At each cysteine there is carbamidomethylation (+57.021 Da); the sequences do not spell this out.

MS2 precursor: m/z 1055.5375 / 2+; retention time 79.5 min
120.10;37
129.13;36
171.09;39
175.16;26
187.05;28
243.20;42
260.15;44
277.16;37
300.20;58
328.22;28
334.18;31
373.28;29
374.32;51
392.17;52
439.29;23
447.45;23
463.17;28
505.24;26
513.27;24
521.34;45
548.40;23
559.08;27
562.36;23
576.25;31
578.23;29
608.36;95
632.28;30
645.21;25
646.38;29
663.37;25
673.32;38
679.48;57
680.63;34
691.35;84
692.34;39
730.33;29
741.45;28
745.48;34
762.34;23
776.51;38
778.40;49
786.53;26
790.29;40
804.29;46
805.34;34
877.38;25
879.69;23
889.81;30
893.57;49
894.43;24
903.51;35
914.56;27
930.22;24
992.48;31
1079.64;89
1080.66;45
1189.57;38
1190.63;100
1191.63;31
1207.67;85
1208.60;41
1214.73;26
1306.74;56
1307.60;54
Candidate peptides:
1. IGEFEDLVQSVDVASFNKL (0.99)
Formula: C95H148N22O32
Backbone bonds with an ion: 16 of 18
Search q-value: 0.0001
Protein match: Elongation factor 1-beta (A0A913X6E9)
Measured neutral mass: 2109.060 Da
Residues the ladder does not order: I1-G2, K18-L19
Peak assignments:
ion	m/z
y2 +KL	260.15
y3 +N	374.32
y4 +F	521.34
y5 +S	608.36
y6 +A	679.48
y7 +V	778.40
y8 +D	893.57
y9 +V	992.48
y10 +S	1079.64
y11 +Q	1207.67
y12 +V	1306.74
b2 +IG	171.09
b3 +E	300.20
b4 +F	447.45
b5 +E	576.25
b6 +D	691.35
b7 +L	804.29
b8 +V	903.51
b6-18	673.32
b7-18	786.53
a5	548.40
a6	663.37
imm(F)	120.10
b6+i	692.34
y8+i	894.43
y10+i	1080.66
y11+i	1208.60
y12+i	1307.60

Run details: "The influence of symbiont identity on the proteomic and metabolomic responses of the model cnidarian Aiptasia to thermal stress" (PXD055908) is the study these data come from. Species of origin: Exaiptasia diaphana. Recorded for this sample: material: host tissue fraction (symbionts removed). Proteolysis was carried out with trypsin. Instrument = Orbitrap Fusion Lumos; fragmentation = HCD. Expect fragment mass errors of up to 0.5 m/z.